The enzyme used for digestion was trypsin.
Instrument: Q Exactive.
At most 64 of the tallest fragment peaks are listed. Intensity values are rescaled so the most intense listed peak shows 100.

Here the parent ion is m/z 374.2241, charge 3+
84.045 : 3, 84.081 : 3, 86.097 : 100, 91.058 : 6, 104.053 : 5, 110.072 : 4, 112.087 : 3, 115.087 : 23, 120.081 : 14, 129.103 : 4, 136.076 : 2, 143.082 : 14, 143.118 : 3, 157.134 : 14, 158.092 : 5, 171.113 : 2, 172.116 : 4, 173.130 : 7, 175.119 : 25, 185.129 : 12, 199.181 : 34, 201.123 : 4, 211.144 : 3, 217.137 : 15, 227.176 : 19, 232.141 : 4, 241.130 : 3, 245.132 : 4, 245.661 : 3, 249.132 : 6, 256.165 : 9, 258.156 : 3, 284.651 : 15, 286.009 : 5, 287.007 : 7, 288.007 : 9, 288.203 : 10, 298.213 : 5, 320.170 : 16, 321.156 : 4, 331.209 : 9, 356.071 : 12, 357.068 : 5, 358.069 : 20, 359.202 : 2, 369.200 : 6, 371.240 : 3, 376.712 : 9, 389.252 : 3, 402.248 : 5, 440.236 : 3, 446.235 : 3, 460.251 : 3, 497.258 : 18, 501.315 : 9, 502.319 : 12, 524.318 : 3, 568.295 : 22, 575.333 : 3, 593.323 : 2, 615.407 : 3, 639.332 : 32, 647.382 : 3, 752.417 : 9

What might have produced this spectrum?
AAILLAAGAHGR (0.99)

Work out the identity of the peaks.
86.097 (imm L/I) | 110.072 (imm H) | 112.087 (imm R-NH3) | 115.087 (a(2)) | 143.082 (b(2)) | 157.134 (int. AI-CO) | 158.092 (y(1)-NH3) | 175.119 (y(1)) | 185.129 (int. AI) | 199.181 (int. IL-CO) | 227.176 (int. IL) | 232.141 (y(2)) | 249.132 (y(5) 2+) | 256.165 (b(3)) | 284.651 (y(6) 2+) | 298.213 (int. AIL) | 320.170 (y(7) 2+) | 369.200 (y(3)) | 376.712 (y(8) 2+) | 440.236 (y(4)) | 497.258 (y(5)) | 568.295 (y(6)) | 639.332 (y(7)) | 752.417 (y(8))

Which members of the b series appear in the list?
b2 and b3.

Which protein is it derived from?
Citrate lyase beta chain (PRO-3S)-CITE (CITRASE) (CITRATASE) (CITRITASE) (CITRIDESMOLASE) (CITRASE ALDOLASE) (citE, Q0RL44), residues 190 to 201.

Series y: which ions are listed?
y1, y2, y3, y4, y5, y6, y7 and y8.